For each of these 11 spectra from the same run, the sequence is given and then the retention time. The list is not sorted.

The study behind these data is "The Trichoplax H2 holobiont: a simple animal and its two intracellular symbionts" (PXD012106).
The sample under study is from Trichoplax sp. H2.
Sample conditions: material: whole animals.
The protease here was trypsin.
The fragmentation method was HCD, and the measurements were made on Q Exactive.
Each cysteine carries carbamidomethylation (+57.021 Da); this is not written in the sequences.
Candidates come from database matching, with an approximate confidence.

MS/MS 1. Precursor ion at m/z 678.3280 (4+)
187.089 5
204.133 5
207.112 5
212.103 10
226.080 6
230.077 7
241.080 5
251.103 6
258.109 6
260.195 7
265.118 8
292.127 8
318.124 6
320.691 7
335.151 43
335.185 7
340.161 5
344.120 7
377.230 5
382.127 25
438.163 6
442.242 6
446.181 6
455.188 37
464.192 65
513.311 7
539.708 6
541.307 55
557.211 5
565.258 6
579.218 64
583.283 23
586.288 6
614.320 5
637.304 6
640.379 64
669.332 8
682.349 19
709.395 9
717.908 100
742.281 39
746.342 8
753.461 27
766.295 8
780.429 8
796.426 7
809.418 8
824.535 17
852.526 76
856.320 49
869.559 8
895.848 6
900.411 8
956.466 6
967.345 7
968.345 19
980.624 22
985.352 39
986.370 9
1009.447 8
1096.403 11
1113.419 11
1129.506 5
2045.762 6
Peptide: RPTSVVLVKPNQDYQENYDECR
P(correct): 99%
Peak annotations:
y2	335.151
y3	464.192
y4	579.218
y5	742.281
y6	856.320
y7	985.352
y8	1113.419
y8 2+	557.211
b4	442.242
b5	541.307
b6	640.379
b6 2+	320.691
b7	753.461
b7 2+	377.230
b8	852.526
b9	980.624
b13 2+	717.908
y2-NH3	318.124
y3-H2O	446.181
y7-H2O	967.345
y7-NH3	968.345
y8-NH3	1096.403
b13-NH3 2+	709.395
a5	513.311
a8	824.535
internal PN	212.103
internal QE	258.109
internal YQ	292.127
internal PNQ	340.161
internal PNQD	455.188
Retention time: 119.4 min

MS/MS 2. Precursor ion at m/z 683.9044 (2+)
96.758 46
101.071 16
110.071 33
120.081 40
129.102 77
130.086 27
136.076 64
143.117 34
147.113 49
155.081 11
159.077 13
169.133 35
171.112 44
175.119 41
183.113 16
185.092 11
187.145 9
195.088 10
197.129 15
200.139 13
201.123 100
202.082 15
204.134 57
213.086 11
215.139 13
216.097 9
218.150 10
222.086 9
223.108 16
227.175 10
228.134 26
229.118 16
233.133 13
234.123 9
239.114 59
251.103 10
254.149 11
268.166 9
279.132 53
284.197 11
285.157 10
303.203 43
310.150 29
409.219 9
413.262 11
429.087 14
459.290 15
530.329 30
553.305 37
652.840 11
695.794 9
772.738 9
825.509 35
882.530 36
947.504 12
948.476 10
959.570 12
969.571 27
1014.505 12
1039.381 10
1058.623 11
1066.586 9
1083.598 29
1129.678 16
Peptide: IGINSGPVVAGVVGK
P(correct): 99%
Peak annotations:
y1	147.113
y2	204.134
y3	303.203
y5	459.290
y6	530.329
y9	825.509
y9 2+	413.262
y10	882.530
y11	969.571
b2	171.112
b3	284.197
y1-H2O	129.102
y1-NH3	130.086
y12-NH3	1066.586
a2	143.117
internal VAG	228.134
internal GPV	254.149
internal GIN	285.157
Retention time: 191.4 min

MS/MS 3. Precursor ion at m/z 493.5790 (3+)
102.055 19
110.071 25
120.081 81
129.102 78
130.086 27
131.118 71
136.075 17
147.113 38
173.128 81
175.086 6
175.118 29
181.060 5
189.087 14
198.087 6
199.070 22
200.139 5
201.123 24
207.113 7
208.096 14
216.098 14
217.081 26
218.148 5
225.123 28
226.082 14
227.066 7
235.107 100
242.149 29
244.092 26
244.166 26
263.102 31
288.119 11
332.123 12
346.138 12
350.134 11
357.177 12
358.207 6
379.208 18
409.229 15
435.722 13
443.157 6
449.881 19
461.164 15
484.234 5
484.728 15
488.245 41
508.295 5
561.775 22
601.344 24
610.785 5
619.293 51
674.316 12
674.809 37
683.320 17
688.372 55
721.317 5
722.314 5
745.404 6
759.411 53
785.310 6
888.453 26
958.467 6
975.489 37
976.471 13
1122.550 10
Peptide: IQDFSEASSRPNK
P(correct): 99%
Peak annotations:
y1	147.113
y3	358.207
y5	601.344
y6	688.372
y7	759.411
y8	888.453
y9	975.489
y9 2+	488.245
y10	1122.550
y10 2+	561.775
y11 2+	619.293
y12 2+	683.320
b2	242.149
b3	357.177
y1-H2O	129.102
y1-NH3	130.086
y8-H2O 2+	435.722
y9-NH3	958.467
y11-NH3 2+	610.785
y12-H2O 2+	674.316
y12-NH3 2+	674.809
b2-NH3	225.123
internal SE-CO	189.087
internal SE-H2O	199.070
internal FS-CO	207.113
internal QD-CO	216.098
internal SE	217.081
internal FS	235.107
internal QD	244.092
internal DF	263.102
internal SEA	288.119
internal DFS-H2O	332.123
internal DFS	350.134
imm E	102.055
imm F	120.081
Retention time: 55.4 min

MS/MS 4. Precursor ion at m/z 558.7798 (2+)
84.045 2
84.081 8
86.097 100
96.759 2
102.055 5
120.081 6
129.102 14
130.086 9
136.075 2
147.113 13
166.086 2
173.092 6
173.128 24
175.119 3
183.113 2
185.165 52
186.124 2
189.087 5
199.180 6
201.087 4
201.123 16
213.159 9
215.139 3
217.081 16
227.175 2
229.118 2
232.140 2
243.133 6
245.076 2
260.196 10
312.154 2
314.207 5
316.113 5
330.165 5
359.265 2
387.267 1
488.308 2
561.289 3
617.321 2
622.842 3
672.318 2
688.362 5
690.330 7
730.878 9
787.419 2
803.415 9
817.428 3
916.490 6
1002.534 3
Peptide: AEDLADDVLR
P(correct): 99%
Peak annotations:
y1	175.119
y3	387.267
y5	617.321
y6	688.362
b2	201.087
b3	316.113
a2	173.092
imm E-H2O	84.045
imm L/I	86.097
imm E	102.055
Further peaks fit a co-eluting peptide: SLIIEGEDLK (2+, m/z 558.81): y1 147.113, b2 201.123, y2 260.196, b3 314.207, y5 561.289, y6 690.330, y7 803.415
Retention time: 166.1 min

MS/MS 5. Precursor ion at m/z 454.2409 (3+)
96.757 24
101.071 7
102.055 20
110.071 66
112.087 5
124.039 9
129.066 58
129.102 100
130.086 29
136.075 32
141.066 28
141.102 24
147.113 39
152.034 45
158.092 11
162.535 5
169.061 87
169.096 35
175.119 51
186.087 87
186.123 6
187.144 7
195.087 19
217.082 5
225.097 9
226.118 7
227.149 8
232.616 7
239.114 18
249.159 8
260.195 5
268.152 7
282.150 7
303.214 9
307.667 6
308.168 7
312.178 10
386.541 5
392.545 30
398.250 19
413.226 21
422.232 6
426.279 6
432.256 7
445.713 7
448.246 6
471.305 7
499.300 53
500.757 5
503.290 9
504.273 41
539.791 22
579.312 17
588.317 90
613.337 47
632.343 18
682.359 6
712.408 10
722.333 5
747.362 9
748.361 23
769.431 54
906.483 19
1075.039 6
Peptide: GQPATHGVSLTHR
P(correct): 99%
Peak annotations:
y1	175.119
y2	312.178
y3	413.226
y5	613.337
y6	712.408
y7	769.431
y8	906.483
y9 2+	504.273
y10 2+	539.791
y11 2+	588.317
y11 3+	392.545
b2	186.087
y11-H2O 2+	579.312
b2-NH3	169.061
a2	158.092
internal PA-CO	141.102
internal PA	169.096
internal HG	195.087
internal QP	226.118
internal TH	239.114
imm Q	101.071
imm H	110.071
imm R-NH3	112.087
Retention time: 44.8 min

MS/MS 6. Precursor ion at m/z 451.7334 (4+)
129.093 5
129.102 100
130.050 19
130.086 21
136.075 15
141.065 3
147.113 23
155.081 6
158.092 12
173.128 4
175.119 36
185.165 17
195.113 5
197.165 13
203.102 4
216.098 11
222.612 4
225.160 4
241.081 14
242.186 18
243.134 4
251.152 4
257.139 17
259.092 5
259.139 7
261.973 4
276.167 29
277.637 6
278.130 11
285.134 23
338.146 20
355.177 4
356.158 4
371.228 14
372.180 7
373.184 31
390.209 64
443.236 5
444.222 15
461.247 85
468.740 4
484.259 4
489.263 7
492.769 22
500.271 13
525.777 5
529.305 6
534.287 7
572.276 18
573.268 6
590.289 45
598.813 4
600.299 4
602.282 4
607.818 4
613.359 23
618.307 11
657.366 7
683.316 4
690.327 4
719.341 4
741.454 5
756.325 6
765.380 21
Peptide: KLEELKQDTEEANTR
P(correct): 99%
Peak annotations:
y1	175.119
y2	276.167
y3	390.209
y4	461.247
y5	590.289
b2	242.186
b3	371.228
b4	500.271
b5	613.359
b6	741.454
b8 2+	492.769
b10 2+	607.818
y1-NH3	158.092
y2-NH3	259.139
y3-NH3	373.184
y4-H2O	443.236
y4-NH3	444.222
y4-NH3 2+	222.612
y5-H2O	572.276
y5-NH3	573.268
b2-NH3	225.160
b8-NH3 2+	484.259
b9-H2O 2+	534.287
b10-H2O 2+	598.813
internal NT	216.098
internal EE-H2O	241.081
internal LE	243.134
internal EE	259.092
Retention time: 54.2 min

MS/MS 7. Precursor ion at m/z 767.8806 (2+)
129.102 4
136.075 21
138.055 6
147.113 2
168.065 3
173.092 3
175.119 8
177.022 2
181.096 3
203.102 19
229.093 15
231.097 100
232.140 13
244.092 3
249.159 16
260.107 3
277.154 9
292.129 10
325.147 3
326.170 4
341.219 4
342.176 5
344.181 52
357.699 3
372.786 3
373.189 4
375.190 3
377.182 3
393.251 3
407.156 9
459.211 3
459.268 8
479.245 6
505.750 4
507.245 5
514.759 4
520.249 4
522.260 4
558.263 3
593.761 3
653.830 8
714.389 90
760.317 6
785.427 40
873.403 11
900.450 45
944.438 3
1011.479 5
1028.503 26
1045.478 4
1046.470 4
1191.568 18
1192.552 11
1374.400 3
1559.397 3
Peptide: TELYQDAPASGAGVR
P(correct): 98%
Peak annotations:
y1	175.119
y5	459.268
y8	714.389
y8 2+	357.699
y9	785.427
y10	900.450
y11	1028.503
y11 2+	514.759
y12	1191.568
b2	231.097
b3	344.181
b4	507.245
y11-NH3	1011.479
y11-H2O 2+	505.750
b3-H2O	326.170
a2	203.102
internal QD	244.092
internal LY-CO	249.159
internal LY	277.154
internal YQ	292.129
internal YQD	407.156
imm Y	136.075
Retention time: 115.3 min

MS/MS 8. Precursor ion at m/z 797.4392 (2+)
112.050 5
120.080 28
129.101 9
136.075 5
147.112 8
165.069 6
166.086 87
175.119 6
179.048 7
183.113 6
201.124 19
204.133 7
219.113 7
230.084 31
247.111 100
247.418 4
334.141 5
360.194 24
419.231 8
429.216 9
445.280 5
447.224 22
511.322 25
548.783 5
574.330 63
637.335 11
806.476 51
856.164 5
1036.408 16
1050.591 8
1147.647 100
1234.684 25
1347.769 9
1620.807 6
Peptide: VM(ox)ISPPFPPTPPIGK
P(correct): 99%
Peak annotations:
y1	147.112
y2	204.133
y5	511.322
y8	806.476
y10	1050.591
y11	1147.647
y11 2+	574.330
y12	1234.684
y13	1347.769
b2	247.111
b3	360.194
b4	447.224
y1-H2O	129.101
b2-CH4SO	183.113
b4-H2O	429.216
a2	219.113
a4	419.231
internal IS	201.124
internal PPFPPT	637.335
imm F	120.080
Retention time: 261.9 min

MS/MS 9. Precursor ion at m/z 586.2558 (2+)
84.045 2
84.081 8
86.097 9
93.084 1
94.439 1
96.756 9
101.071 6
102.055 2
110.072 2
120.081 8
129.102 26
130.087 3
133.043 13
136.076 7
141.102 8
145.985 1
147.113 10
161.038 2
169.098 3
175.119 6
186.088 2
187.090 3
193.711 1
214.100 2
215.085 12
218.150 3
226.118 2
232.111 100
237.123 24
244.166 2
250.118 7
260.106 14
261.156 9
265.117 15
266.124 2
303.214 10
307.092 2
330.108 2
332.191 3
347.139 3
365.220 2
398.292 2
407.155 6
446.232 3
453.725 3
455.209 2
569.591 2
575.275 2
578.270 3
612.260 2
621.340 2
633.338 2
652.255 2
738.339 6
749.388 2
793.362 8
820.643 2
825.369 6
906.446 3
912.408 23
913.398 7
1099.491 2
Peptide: CVSSYENANK
P(correct): 99%
Peak annotations:
y1	147.113
y2	261.156
y3	332.191
y4	446.232
y5	575.275
y6	738.339
y7	825.369
y8	912.408
b2	260.106
b3	347.139
y1-H2O	129.102
y1-NH3	130.087
a1	133.043
a2	232.111
internal NA	186.088
internal YEN	407.155
imm E-H2O	84.045
imm K-NH3	84.081
imm E	102.055
imm Y	136.076
Retention time: 41.6 min

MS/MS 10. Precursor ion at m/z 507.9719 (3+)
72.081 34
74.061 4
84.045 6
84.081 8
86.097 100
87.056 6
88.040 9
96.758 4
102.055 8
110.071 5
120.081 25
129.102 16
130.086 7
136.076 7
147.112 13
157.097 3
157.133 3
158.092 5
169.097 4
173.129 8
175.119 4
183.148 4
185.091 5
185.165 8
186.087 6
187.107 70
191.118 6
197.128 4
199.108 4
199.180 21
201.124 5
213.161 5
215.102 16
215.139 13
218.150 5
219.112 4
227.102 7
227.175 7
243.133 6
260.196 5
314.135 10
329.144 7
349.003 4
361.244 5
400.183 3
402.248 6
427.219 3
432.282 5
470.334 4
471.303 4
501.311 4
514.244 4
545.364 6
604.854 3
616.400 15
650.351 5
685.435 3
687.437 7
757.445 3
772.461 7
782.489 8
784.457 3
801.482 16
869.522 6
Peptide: IISPEISPTIARPK
P(correct): 99%
Peak annotations:
y1	147.112
y1 2+	74.061
y4	471.303
y6	685.435
y7	782.489
y8	869.522
y11 2+	604.854
b2	227.175
y1-H2O	129.102
y1-NH3	130.086
a2	199.180
internal SPE	314.135
internal ISPE	427.219
imm E-H2O	84.045
imm K-NH3	84.081
imm L/I	86.097
imm E	102.055
Retention time: 152.1 min

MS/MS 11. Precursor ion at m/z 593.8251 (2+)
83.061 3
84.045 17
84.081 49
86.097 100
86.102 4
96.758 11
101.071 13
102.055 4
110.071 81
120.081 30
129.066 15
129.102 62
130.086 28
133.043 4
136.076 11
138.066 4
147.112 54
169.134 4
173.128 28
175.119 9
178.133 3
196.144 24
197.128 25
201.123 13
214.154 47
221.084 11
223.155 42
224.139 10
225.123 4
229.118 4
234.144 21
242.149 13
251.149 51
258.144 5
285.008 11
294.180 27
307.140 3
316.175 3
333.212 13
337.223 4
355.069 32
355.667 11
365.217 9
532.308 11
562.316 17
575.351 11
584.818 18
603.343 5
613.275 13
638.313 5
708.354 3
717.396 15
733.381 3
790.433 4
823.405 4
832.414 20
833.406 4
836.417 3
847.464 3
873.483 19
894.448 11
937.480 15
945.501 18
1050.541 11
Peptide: QILDNAAQVSK
P(correct): 99%
Peak annotations:
y1	147.112
y2	234.144
y3	333.212
y5	532.308
y6	603.343
y8	832.414
y9	945.501
b2	242.149
y1-H2O	129.102
y1-NH3	130.086
y5-NH3 2+	258.144
b2-H2O	224.139
b2-NH3	225.123
b3-H2O	337.223
b6-NH3	638.313
b8-H2O	836.417
a1	101.071
a2	214.154
precursor-H2O 2+	584.818
imm Q-NH3	84.045
imm K-NH3	84.081
imm L/I	86.097
Further peaks fit a co-eluting peptide: HLM(ox)SQPLAFK (2+, m/z 594.31): b2 251.149, y2 294.180, y3 365.217, y5 575.351, b5 613.275, b8 894.448, y8 937.480
Retention time: 93.6 min